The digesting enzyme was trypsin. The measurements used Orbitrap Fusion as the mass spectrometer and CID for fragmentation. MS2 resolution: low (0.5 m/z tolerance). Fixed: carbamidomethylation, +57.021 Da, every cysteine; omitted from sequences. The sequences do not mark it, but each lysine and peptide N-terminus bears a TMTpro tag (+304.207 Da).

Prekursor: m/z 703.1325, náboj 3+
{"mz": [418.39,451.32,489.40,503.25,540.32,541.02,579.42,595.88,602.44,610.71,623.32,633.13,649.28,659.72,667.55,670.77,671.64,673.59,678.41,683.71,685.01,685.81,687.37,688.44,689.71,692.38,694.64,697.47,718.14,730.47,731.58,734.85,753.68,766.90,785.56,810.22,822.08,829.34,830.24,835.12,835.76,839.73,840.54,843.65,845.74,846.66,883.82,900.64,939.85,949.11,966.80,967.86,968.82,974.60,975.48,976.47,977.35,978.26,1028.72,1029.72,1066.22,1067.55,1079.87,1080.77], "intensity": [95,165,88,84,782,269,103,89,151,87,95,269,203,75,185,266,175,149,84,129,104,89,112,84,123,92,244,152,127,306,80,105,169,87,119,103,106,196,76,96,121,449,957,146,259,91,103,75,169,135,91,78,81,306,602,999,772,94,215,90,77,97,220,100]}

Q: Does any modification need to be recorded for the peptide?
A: None.

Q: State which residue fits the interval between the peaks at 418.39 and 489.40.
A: The gap is 71.01, which matches alanine (A), residue mass 71.04.

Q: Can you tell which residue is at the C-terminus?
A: Lysine, written K.

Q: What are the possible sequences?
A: LALAGIGQPVKK, 0.99

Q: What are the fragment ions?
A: 418.39 [b1+] | 451.32 [y1+] | 489.40 [b2+] | 540.32 [y10+++ or y4++] | 602.44 [b3+] | 633.13 [y6++] | 673.59 [b4+] | 689.71 [y7++] | 697.47 [precursor-H2O+++] | 718.14 [y8++] | 730.47 [b5+] | 731.58 [b5+ M+1] | 753.68 [y9++] | 810.22 [y10++] | 829.34 [b11++] | 843.65 [b6+] | 845.74 [y11++] | 900.64 [b7+] | 1028.72 [b8+] | 1029.72 [b8+ M+1] | 1079.87 [y4+] | 1080.77 [y4+ M+1]

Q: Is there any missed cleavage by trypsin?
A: 1 left uncut: after K11.

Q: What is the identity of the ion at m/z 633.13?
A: Ion y6++ is the peak at m/z 633.13: the last 6 residues (GQPVKK), charge 2+.

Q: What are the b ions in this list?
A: b1, b2, b3, b4, b5, b6, b7, b8 and b11.

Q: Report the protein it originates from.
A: Targeting protein for Xklp2 (TPX2, Q9ULW0), residues 238 to 249.